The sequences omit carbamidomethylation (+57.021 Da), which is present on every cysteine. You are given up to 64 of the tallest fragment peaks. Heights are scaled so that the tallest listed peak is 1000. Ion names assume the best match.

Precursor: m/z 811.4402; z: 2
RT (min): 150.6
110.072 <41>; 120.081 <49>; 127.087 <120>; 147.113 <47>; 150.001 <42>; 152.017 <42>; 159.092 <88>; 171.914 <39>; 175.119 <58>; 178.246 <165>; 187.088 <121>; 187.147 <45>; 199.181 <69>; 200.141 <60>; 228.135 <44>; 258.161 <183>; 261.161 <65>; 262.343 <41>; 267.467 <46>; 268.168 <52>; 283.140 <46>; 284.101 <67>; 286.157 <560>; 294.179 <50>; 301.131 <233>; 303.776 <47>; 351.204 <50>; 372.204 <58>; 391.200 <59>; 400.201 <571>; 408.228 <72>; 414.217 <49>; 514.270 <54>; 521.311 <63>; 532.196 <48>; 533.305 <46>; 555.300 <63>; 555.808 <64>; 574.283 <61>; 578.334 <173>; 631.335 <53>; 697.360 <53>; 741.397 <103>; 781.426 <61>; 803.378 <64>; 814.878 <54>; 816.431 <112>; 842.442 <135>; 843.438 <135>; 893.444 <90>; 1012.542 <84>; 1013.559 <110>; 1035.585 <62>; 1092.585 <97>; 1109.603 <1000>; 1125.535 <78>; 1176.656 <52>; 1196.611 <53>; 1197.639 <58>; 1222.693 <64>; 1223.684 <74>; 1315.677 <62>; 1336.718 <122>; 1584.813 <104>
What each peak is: 147.11 y1 | 294.18 y2 | 408.23 y3 | 521.31 y4 | 578.33 y5 | 741.40 y6 | 842.44 y7 | 1012.54 y9 | 1109.60 y10 | 555.30 y10²⁺ | 1222.69 y11 | 1336.72 y12 | 286.16 b2 | 400.20 b3 | 391.20 y3-NH3 | 1092.59 y10-NH3 | 1197.64 b11-NH3 | 258.16 a2 | 372.20 a3 | 200.14 internal NL-CO | 228.14 internal NL | 268.17 internal LPG | 301.13 internal WN | 414.22 internal WNL | 120.08 imm. F | 159.09 imm. W | 843.44 y7 isotope
Possible sequences:
1. VWNLPGITYGLNFK (high, 99%)
Mods: none
Precursor mass error: -0.3 ppm
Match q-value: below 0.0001
Precursor neutral mass: 1620.866 Da

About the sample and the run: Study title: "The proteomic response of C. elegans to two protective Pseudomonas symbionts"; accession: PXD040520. Taxon: Caenorhabditis elegans. Digestion of the proteins employed trypsin. Which instrument and fragmentation? Orbitrap Fusion Lumos and HCD.